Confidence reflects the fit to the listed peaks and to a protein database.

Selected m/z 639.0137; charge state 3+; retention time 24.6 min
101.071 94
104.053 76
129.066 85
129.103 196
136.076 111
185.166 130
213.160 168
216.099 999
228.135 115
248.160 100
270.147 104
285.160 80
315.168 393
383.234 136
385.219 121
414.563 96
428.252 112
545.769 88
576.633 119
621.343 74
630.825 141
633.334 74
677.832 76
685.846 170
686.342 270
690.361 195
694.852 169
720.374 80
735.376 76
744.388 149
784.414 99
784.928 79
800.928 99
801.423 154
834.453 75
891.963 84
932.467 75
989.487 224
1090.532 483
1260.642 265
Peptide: TNVLVQGITGNQGTFHTK
Reliability: very likely
Calculated mass: 1913.9959 Da
Matched intensity: 79%
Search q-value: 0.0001
Protein: Succinate--CoA ligase [ADP-forming] subunit alpha (sucD, A0A1M6BJV2)
Interpreted peaks: 101.07 immonium Q, 129.10 y1-H2O, 185.17 int(VL-CO), 213.16 int(VL), 216.10 b2, 228.14 int(VQ), 248.16 y2, 315.17 b3, 385.22 y3, 428.25 b4, 545.77 y10 2+, 630.83 y12 2+, 633.33 y5, 685.85 y13-H2O 2+, 686.34 y13-NH3 2+, 690.36 y6, 694.85 y13 2+, 735.38 y14-H2O 2+, 744.39 y14 2+, 800.93 y15 2+, 801.42 y15 2+ iso1, 932.47 y8, 989.49 y9, 1090.53 y10, 1260.64 y12

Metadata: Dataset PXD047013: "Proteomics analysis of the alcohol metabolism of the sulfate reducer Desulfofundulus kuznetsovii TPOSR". Organism: Desulfofundulus sp. TPOSR. Digestion: trypsin. The fragmentation method was HCD, and the measurements were made on Orbitrap Exploris 480.